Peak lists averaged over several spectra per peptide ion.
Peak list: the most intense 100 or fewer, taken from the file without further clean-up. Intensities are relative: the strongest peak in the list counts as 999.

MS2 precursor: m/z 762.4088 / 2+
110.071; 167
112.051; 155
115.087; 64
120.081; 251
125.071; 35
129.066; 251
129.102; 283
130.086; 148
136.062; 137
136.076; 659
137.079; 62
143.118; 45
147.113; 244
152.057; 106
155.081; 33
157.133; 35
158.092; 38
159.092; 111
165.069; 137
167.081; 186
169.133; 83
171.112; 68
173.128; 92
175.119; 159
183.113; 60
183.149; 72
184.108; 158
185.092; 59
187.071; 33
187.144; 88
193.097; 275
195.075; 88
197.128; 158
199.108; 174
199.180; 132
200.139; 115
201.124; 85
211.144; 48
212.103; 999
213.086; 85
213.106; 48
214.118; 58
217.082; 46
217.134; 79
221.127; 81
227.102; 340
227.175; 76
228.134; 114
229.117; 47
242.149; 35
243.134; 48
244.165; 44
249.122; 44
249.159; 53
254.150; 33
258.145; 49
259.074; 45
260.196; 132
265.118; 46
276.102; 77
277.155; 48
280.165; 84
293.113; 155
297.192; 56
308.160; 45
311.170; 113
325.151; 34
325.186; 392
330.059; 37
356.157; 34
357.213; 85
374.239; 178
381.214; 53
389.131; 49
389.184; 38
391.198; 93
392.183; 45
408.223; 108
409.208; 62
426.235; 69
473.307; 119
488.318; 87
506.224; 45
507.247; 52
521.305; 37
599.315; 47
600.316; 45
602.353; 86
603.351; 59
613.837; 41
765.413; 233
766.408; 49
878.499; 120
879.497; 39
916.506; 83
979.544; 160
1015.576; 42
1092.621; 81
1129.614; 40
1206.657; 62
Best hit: GYPNLTIYEVNLK
Posterior probability: 0.99
Other candidates: nothing close
Molecular formula: C71H110N16O21 | Intensity explained: 33%
Peak annotations: 147.113 -> y1; 260.196 -> y2; 374.239 -> y3; 473.307 -> y4; 602.353 -> y5; 765.413 -> y6; 878.499 -> y7; 979.544 -> y8; 1092.621 -> y9; 129.102 -> y1-H2O; 130.086 -> y1-NH3; 357.213 -> y3-NH3; 193.097 -> a2; 325.186 -> int PNL; 392.183 -> int YEV; 426.235 -> int PNLT; 506.224 -> int YEVN; 507.247 -> int TIYE; 136.076 -> imm. Y; 137.079 -> imm. Y M+1; 603.351 -> y5 M+1; 766.408 -> y6 M+1; 879.497 -> y7 M+1

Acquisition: The sample under study is from Escherichia coli. Peptides were fragmented with HCD.